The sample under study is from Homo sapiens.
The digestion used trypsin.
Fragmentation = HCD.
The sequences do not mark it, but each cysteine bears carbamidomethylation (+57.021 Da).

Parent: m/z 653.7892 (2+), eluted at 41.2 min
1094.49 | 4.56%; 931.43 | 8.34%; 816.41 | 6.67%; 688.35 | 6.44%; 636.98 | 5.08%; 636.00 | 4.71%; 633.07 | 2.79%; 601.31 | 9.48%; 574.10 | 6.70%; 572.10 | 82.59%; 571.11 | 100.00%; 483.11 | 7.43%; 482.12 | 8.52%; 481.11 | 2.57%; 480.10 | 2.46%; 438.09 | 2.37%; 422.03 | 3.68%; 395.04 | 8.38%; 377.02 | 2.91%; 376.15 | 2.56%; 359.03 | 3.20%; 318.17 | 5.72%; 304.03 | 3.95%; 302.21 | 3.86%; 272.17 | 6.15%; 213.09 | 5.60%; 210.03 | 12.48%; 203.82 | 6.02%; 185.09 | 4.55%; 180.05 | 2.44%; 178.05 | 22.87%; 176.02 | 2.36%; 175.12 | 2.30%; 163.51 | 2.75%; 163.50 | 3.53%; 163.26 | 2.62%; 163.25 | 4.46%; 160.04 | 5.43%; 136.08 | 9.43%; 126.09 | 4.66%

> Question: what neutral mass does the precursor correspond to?
Evaluating 2 × (m/z − 1.00728) gives 1305.564 Da.

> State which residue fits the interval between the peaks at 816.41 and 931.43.
gap=115.02; residue=aspartate (D); residue mass=115.03

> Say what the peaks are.
y1 = 175.12, y2 = 272.17, y5 = 601.31, y6 = 688.35, y7 = 816.41, y8 = 931.43, y9 = 1094.49, b2 = 213.09, b3 = 376.15, a2 = 185.09, imm(Y) = 136.08

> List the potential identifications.
DPYDQSPMTPR
Estimated confidence: high

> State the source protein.
Histone-lysine N-methyltransferase 2C (KMT2C, Q8NEZ4), residues 2297 to 2307.

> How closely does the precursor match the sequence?
Calculated m/z: 653.7903; error: -1.6 ppm.

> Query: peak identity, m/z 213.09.
The peak at m/z 213.09 is assigned to b2, which represents the first 2 residues (DP), charge 1+.

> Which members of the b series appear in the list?
b2 and b3.